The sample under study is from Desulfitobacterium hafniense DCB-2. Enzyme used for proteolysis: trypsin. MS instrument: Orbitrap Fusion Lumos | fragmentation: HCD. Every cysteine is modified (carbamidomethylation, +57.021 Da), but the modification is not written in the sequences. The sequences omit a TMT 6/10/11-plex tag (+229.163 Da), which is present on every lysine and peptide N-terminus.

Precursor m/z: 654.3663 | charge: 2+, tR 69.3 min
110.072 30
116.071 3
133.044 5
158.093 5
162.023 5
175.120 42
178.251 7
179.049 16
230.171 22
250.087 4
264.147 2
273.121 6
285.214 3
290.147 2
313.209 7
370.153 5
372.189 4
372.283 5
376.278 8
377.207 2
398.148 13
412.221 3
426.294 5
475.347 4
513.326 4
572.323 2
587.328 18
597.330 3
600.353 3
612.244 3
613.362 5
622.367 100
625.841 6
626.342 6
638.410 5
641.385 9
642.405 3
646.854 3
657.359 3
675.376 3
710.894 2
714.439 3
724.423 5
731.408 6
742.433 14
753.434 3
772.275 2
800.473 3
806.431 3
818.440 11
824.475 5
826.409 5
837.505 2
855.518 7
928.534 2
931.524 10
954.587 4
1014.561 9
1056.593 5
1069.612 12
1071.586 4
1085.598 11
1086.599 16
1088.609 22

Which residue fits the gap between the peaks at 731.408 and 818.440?
Delta = 87.032; match: serine (S) (residue mass 87.032).

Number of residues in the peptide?
9 amino acid residues.

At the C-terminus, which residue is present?
Residue: arginine (R).

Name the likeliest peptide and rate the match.
M[Oxidation]LSQTIVDR, 0.99

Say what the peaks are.
| m/z | ion |
|---|---|
| 175.120 | y1 |
| 290.147 | y2 |
| 731.408 | y6 |
| 818.440 | y7 |
| 931.524 | y8 |
| 377.207 | b1 |
| 806.431 | b5 |
| 158.093 | y1-NH3 |
| 273.121 | y2-NH3 |
| 372.189 | y3-NH3 |
| 426.294 | b2-CH4SO |
| 513.326 | b3-CH4SO |
| 641.385 | b4-CH4SO |
| 742.433 | b5-CH4SO |
| 855.518 | b6-CH4SO |
| 954.587 | b7-CH4SO |
| 1069.612 | b8-CH4SO |
| 622.367 | prec-CH4SO^2+ |
| 230.171 | whole tag |

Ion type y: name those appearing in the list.
y1, y2, y6, y7 and y8.